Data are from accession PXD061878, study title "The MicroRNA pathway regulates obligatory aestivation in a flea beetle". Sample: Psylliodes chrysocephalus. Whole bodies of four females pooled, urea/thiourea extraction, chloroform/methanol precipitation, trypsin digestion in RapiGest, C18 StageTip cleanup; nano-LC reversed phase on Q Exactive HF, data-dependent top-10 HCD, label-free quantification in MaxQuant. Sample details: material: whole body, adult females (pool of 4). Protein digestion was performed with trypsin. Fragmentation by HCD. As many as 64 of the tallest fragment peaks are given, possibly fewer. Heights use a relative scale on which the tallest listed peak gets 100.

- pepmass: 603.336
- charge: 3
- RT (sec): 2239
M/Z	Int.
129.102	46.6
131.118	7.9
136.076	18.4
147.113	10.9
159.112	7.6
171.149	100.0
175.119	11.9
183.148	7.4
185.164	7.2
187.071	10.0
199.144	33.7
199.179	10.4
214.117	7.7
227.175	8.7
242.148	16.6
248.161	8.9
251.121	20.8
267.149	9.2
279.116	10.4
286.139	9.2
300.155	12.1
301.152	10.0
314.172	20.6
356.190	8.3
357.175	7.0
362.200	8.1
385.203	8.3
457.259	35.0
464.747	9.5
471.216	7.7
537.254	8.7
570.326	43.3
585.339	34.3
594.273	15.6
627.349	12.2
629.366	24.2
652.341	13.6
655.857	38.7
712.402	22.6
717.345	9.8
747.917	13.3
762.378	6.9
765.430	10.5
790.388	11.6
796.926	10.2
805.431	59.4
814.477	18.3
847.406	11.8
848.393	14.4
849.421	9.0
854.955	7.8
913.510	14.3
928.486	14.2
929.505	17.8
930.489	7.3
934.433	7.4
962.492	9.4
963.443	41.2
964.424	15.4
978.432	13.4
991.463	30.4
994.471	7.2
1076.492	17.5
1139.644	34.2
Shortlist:
1) VVDALGNPIDGKGPLNTK	confident
Matched intensity: 53%; Bond coverage: 12 of 17; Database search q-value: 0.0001; Protein match: ATP synthase subunit alpha (PSYICH_LOCUS15136, A0A9P0DC57); Protein positions: 148-165; Protein's organism: Psylliodes chrysocephalus; Observed mass: 1806.986 Da
Identified fragments:
129.102: y1-H2O
147.113: y1
171.149: a2
187.071: int DA
199.144: b2
242.148: int ALG
248.161: y2
286.139: int VDA
300.155: int DAL
301.152: int DGK
314.172: b3
357.175: int DALG
362.200: y3
570.326: y11++
627.349: y12++
629.366: y6
655.857: y13++
712.402: y14++
747.917: y15++
796.926: y16-NH3++
805.431: y16++
814.477: y8
929.505: y9
1139.644: y11